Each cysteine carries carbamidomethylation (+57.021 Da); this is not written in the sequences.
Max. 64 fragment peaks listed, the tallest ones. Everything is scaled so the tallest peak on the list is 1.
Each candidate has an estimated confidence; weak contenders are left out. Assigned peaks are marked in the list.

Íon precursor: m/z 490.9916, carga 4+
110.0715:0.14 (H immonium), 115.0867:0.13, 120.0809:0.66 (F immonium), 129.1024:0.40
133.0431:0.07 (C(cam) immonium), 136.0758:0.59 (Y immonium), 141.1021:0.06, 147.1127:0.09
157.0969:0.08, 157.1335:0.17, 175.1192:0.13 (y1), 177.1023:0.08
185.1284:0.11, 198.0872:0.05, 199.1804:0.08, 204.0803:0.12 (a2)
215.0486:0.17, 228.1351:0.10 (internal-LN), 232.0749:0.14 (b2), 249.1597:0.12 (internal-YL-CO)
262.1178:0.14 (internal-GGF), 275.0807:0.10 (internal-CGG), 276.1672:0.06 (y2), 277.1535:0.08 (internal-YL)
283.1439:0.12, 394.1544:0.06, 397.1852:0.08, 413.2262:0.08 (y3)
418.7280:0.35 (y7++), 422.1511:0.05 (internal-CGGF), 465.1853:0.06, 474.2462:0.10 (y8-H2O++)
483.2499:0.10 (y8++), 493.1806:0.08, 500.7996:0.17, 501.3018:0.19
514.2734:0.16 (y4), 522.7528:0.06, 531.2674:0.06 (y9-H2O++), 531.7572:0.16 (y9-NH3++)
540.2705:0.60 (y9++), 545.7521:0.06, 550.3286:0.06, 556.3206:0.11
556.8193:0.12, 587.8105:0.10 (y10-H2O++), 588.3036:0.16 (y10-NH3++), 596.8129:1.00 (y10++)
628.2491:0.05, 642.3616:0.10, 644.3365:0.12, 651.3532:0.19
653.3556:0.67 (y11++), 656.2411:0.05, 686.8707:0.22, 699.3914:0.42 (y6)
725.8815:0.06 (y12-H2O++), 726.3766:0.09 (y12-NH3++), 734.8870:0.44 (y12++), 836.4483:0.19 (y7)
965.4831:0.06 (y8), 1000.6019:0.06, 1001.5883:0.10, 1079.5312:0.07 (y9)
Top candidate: ACGGFYLLNEHGKTHTR
Match probability: 99%
Next best: n/a
PTMs: only the fixed ones
Error: -0.0 ppm
Backbone bonds with an ion: 12 of 16
Stretches of unproven order: A1-C2, G3-F5, G12-K13

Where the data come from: Recorded for this sample: run type: standard. Fragmentation by HCD. Material: synthetic peptides.